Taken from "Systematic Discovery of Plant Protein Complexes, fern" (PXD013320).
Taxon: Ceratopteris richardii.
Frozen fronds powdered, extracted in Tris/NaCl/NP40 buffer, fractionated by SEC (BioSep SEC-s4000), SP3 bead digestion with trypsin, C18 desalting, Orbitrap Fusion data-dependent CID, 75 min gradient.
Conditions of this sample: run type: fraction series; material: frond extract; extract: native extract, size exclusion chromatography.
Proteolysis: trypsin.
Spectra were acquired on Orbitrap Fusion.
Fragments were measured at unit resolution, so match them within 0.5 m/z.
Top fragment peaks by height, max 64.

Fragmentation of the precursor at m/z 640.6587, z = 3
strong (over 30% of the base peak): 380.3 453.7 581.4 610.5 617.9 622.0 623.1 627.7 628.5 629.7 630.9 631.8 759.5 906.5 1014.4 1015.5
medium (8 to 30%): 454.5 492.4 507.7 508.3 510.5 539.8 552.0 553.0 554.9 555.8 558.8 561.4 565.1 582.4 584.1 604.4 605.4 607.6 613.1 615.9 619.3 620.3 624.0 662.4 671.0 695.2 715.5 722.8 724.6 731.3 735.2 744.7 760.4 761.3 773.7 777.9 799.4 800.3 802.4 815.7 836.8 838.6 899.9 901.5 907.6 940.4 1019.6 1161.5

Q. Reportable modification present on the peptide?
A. Modifications to report: none.

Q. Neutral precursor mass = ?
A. The m/z less the proton mass (1.00728), all multiplied by 3, is 1918.954 Da.

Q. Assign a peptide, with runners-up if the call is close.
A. DEEVEEGIIFPSISSIR
Certainty: 99%

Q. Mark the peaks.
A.
380.3,y7^2
453.7,y8^2
507.7,b9^2
510.5,y9^2
581.4,b10^2
584.1,b5-18
662.4,y6
724.6,y13^2
731.3,b6
759.5,y7
760.4,y7 isotope
773.7,b14^2 or y14^2
838.6,y15^2
901.5,b8
906.5,y8
907.6,y8 isotope
1014.4,b9
1015.5,b9 isotope
1019.6,y9
1161.5,b10

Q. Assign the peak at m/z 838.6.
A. Identity of m/z 838.6: y15^2 - the last 15 residues (EVEEGIIFPSISSIR), charge 2+.

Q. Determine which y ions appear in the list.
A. y6, y7, y8, y9, y13 and y15.